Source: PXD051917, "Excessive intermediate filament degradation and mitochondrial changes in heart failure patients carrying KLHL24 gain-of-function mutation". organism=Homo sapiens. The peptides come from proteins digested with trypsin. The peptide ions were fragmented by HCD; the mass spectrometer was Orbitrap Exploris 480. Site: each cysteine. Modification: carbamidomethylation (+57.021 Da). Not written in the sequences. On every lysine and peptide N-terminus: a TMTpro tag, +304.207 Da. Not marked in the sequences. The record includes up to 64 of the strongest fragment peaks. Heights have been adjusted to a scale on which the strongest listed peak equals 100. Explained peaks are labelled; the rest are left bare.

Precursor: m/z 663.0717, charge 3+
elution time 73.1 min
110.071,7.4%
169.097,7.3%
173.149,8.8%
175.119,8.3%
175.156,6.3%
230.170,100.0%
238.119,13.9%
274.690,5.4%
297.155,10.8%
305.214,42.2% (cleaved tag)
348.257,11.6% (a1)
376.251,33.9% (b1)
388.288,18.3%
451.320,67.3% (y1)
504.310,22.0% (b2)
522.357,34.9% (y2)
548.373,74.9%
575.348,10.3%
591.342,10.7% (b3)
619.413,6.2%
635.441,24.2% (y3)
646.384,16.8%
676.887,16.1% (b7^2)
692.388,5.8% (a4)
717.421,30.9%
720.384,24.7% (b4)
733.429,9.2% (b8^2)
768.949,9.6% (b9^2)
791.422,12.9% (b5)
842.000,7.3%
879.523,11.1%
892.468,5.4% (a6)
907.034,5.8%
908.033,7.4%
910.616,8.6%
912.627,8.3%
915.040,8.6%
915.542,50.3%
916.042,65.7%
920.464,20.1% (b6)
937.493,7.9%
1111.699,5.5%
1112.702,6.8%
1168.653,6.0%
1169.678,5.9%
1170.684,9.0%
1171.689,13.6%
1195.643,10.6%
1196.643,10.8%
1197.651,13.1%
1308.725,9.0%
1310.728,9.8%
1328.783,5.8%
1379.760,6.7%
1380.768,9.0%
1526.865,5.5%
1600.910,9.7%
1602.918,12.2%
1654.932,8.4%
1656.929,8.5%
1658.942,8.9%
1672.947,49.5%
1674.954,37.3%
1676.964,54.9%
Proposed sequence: AQSEAEKLAK [confident]
Mods: only the fixed ones | Error: +0.1 ppm | Intensity explained: 30% | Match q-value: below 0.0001
Probable co-eluting peptide: AQAAAPASVPAQAPK/3 at m/z 662.73, with y2 548.37, b3 575.35, y3 619.41, b4 646.38, b5 717.42